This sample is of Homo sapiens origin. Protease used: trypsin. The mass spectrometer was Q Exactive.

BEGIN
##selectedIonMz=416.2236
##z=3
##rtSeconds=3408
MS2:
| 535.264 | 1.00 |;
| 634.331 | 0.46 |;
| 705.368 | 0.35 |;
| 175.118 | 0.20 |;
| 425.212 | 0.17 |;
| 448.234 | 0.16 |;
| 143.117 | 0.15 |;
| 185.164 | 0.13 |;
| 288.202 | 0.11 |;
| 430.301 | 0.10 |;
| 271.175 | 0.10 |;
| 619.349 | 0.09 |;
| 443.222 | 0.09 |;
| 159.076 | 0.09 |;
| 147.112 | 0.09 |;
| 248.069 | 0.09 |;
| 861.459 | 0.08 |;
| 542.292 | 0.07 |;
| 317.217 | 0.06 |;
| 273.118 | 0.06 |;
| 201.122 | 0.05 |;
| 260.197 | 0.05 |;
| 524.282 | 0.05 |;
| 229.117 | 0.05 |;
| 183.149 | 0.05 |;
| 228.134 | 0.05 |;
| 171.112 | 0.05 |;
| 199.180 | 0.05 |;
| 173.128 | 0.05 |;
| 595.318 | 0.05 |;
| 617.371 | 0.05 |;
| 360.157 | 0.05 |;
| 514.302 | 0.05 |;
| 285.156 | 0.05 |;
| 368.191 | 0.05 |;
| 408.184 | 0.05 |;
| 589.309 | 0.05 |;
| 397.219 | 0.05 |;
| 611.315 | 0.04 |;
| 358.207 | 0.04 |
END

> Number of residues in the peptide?
13 residues.

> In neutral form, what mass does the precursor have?
With 1.00728 as the proton mass, (m/z − 1.00728) × 3 = 1245.649 Da.

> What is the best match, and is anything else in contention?
SAGGIGVAVSC[+57.0215]IR - high

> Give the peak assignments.
175.118 is y(1) | 288.202 is y(2) | 448.234 is y(3) | 535.264 is y(4) | 634.331 is y(5) | 705.368 is y(6) | 861.459 is y(8) | 159.076 is b(2) | 273.118 is b(4) | 443.222 is b(6) | 542.292 is b(7) | 271.175 is y(2)-NH3 | 368.191 is b(5)-H2O | 425.212 is b(6)-H2O | 524.282 is b(7)-H2O | 595.318 is b(8)-H2O | 143.117 is int(GI-CO) | 171.112 is int(GI) | 228.134 is int(GGI) | 248.069 is int(SC[+57.0215]) | 285.156 is int(GGIG)

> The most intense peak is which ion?
The peak at m/z 535.264 is the ion y(4), which here means the last 4 residues (SCIR), charge 1+.

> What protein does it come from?
Ribonucleoside-diphosphate reductase large subunit (RRM1, P23921), residues 244 to 256.

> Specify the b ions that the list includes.
b2, b4, b6 and b7.